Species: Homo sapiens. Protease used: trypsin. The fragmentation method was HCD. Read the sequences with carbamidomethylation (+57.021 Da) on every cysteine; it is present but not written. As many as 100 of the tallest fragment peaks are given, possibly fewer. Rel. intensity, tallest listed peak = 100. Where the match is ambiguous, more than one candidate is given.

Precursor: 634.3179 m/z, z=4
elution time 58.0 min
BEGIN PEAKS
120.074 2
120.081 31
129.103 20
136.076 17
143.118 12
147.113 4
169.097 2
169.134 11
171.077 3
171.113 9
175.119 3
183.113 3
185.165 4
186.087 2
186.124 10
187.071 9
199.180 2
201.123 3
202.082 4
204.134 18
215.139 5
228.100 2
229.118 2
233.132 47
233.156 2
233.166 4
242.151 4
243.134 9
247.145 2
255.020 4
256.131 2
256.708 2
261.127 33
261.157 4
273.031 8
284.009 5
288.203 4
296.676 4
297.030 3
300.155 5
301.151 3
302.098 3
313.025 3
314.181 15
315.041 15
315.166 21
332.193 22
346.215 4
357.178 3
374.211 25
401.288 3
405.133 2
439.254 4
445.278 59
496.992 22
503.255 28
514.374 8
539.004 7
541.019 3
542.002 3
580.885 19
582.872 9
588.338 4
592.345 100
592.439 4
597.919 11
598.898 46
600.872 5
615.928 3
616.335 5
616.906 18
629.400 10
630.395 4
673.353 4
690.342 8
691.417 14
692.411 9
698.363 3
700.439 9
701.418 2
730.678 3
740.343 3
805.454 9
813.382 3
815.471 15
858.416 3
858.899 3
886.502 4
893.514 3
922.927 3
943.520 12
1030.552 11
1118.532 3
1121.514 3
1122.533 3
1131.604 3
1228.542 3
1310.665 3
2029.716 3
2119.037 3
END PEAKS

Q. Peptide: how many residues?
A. 22 residues.

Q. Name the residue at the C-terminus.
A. Lysine (K)

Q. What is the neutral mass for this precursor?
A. 2533.242 Da, where the mass equals 4 times (m/z − 1.00728).

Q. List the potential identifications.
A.
1) M[Oxidation]ILELGEDGFKEYTSNVFLQGK [0.99]

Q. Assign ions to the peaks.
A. 120.08 (imm F), 129.10 (y1-H2O), 136.08 (imm Y), 143.12 (internal LG-CO), 147.11 (y1), 171.11 (internal LG), 186.09 (internal QG), 186.12 (y2-H2O), 187.07 (internal GE), 202.08 (internal SN), 204.13 (y2), 215.14 (internal LE-CO), 233.13 (a2), 242.15 (internal LQ), 243.13 (internal LE), 247.15 (internal VF), 261.13 (b2), 296.68 (y5^2), 300.16 (internal ELG), 301.15 (internal SNV), 302.10 (internal GED), 314.18 (y3-H2O), 315.17 (y3-NH3), 332.19 (y3), 346.22 (y6^2), 374.21 (b3), 439.25 (b4-CH4SO), 445.28 (y4), 503.26 (b4), 541.02 (y19^4), 592.35 (y5), 616.34 (b5), 673.35 (b6), 691.42 (y6), 698.36 (y12-H2O^2), 805.45 (y7), 813.38 (b14-NH3^2), 858.42 (y15-NH3^2), 1121.51 (b10)